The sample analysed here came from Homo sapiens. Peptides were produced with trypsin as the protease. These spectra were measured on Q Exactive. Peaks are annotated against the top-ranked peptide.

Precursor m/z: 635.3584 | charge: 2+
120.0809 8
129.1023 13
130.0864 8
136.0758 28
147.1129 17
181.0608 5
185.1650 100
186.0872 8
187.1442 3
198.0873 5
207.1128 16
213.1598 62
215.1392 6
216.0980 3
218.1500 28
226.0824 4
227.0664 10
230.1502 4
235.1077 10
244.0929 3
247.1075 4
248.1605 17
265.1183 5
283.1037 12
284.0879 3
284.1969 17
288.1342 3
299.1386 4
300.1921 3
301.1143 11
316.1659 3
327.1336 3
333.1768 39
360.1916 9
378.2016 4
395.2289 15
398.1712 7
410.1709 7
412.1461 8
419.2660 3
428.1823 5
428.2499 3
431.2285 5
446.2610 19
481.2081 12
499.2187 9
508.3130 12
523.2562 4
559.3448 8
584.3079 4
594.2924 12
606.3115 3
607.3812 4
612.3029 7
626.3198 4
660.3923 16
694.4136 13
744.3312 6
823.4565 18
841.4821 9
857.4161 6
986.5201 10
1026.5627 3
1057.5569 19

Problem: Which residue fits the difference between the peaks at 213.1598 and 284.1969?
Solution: The spacing comes out at 71.0371. That corresponds to alanine (A), residue mass 71.0371.

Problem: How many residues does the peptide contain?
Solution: Peptide length = 11 residues.

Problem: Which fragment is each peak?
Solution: 147.1129 [y1 +K]; 218.1500 [y2 +A]; 333.1768 [y3 +N(+0.98)]; 446.2610 [y4 +I]; 559.3448 [y5 +L]; 660.3923 [y6 +T]; 823.4565 [y7 +Y]; 986.5201 [y8 +Y]; 1057.5569 [y9 +A]; 213.1598 [b2 +LV]; 284.1969 [b3 +A]; 129.1023 [y1-H2O]; 130.0864 [y1-NH3]; 428.2499 [y4-H2O]; 185.1650 [a2]; 187.1442 [int. TL-CO]; 207.1128 [int. AY-CO]; 215.1392 [int. TL]; 235.1077 [int. AY]; 247.1075 [int. YT-H2O]; 265.1183 [int. YT]; 299.1386 [int. YY-CO]; 327.1336 [int. YY]; 360.1916 [int. YTL-H2O]; 378.2016 [int. YTL]; 398.1712 [int. AYY]; 410.1709 [int. YYT-H2O]; 428.1823 [int. YYT]; 499.2187 [int. AYYT]; 136.0758 [Imm-Y]

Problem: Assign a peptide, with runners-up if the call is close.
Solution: LVAYYTLIN(+0.98)AK, very high, 99%

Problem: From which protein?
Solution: Complement C3 (C3, Q2UVX4, Bos taurus), residues 529 to 539.

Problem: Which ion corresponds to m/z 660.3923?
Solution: m/z 660.3923 represents y6, namely the last 6 residues (TLINAK), charge 1+.

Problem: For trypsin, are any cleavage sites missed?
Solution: No, none.

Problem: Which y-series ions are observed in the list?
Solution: y1, y2, y3, y4, y5, y6, y7, y8 and y9.